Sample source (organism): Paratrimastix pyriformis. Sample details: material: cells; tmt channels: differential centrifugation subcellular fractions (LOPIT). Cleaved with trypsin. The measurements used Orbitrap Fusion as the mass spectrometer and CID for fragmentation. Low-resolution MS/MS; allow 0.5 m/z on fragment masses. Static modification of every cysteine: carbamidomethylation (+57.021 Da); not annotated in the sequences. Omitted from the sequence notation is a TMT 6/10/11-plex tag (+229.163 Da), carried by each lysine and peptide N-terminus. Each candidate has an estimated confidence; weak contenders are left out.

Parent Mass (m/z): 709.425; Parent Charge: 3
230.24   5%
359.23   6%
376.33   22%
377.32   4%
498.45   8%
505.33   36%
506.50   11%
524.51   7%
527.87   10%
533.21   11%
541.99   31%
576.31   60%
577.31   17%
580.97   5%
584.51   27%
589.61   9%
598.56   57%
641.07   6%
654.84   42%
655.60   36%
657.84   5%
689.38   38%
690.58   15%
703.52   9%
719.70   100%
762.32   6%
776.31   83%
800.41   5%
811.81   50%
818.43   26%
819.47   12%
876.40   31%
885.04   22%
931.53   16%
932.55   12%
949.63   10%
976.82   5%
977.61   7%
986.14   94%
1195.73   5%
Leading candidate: ELRPAAQSILELAEK
Confidence: almost certain
Calculated mass: 2125.2512 Da
Matched intensity: 74%
Bonds covered: 8 of 14
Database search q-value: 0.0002
Protein match: RING-type domain-containing protein (PAPYR_6404, A0ABQ8UFE7)
Taxon: Paratrimastix pyriformis
Precursor neutral mass: 2125.253 Da
Order taken from the database: E1-Q7
What each peak is:
376.33,y1
377.32,y1 isotope
498.45,b7++
505.33,y2
506.50,y2 isotope
533.21,b8-H2O++ or b8-NH3++
541.99,b8++
576.31,y3
577.31,y3 isotope
598.56,b9++
654.84,b10++
689.38,y4
690.58,y4 isotope
703.52,parent-H2O+++
719.70,b11++
776.31,b12++
800.41,y5-H2O
811.81,b13++
818.43,y5
819.47,y5 isotope
876.40,b14++
931.53,y6
932.55,y6 isotope
977.61,b7-H2O
1195.73,b9